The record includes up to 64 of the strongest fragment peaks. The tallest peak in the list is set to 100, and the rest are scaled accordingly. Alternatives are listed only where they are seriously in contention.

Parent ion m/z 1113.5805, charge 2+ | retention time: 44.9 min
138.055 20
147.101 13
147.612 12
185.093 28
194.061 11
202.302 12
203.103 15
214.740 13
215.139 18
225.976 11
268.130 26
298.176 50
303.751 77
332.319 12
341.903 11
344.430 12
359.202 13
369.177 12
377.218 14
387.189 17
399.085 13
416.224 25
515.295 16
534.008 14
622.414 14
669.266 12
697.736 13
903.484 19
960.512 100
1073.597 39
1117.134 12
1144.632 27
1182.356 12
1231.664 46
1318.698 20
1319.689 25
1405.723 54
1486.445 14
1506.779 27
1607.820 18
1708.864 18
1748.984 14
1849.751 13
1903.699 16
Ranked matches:
* TTITTTTTSSSALGSSTIVGSPR [confident, 99%]
Molecular formula: C91H160N26O38
Error: +3.5 ppm
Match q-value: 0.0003
Source protein: Myeloid associated differentiation marker (MYADM, F7D6J0)
Protein's organism: Equus caballus
Observed mass: 2225.146 Da
Assignments:
185.093  b2-18
203.103  b2
215.139  int(TI)
298.176  b3-18
359.202  y3
416.224  y4
515.295  y5
903.484  y9
960.512  y10
1073.597  y11
1144.632  y12
1231.664  y13
1318.698  y14
1405.723  y15
1506.779  y16
1607.820  y17
1708.864  y18

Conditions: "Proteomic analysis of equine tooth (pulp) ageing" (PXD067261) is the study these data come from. The analysed material came from Equus caballus. Experimental condition: material: dental pulp of cheek tooth; extract: guanidine hydrochloride extract. Cleaved with trypsin. MS used: Q Exactive HF.